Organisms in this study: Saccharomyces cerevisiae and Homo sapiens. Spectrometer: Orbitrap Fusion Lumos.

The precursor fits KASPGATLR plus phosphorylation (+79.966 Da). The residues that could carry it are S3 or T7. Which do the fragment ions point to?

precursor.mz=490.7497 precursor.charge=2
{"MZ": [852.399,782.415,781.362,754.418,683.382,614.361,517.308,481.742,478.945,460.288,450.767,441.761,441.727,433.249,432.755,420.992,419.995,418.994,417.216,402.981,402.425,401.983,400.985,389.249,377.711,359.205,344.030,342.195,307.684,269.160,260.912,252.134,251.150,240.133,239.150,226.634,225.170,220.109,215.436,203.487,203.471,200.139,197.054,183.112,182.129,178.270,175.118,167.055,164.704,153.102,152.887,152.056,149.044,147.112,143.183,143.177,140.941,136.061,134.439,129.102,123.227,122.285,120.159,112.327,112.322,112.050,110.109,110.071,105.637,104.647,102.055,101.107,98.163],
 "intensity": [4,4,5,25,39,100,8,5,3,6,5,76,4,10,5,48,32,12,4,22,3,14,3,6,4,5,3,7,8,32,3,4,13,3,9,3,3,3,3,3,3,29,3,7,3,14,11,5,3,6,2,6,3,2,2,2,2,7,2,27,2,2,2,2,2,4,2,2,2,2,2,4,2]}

S3 accounts for y_6++ at 307.684, y_5+ at 517.308 and y_6+ at 614.361, which T7 cannot do. The modification is located at S3, i.e. KAS[Phospho]PGATLR.

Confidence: 99%
Peak identities: a_1+ = 101.107 | y_1+ = 175.118 | b_2-H2O+ = 182.129 | b_2-NH3+ = 183.112 | b_2+ = 200.139 | b_3-H3PO4+ = 269.160 | y_6++ = 307.684 | y_7-H3PO4++ = 342.195 | y_8-H3PO4++ = 377.711 | y_3+ = 389.249 | p-H3PO4++ = 441.761 | y_4+ = 460.288 | p-H2O++ = 481.742 | y_5+ = 517.308 | y_6+ = 614.361 | y_7-H3PO4+ = 683.382 | y_8-H3PO4+ = 754.418 | y_7+ = 781.362 | y_8+ = 852.399